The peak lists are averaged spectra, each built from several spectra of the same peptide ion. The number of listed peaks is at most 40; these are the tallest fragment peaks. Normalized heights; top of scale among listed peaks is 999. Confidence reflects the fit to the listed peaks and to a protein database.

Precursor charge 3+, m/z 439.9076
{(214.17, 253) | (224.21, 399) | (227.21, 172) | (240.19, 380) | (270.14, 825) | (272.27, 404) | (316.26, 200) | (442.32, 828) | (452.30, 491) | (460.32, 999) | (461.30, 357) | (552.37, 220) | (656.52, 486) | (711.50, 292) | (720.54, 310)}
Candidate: KLPDGSLM(ox)EIAK
Confidence: 90%
Chemical formula: C57H100N14O19S
Theoretical neutral mass: 1316.7010 Da
Explained intensity: 39%
Order not shown by the fragments: K1-S6, E9-K12
Interpreted peaks: 460.32 -> y4 | 224.21 -> b2-H2O | 461.30 -> y4 M+1 | 720.54 -> y6 | 711.50 -> b7 | 214.17 -> a2

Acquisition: Origin (species): Zea mays. The spectra were recorded with HCD fragmentation. The fragment scans are low resolution (about ±0.5 m/z).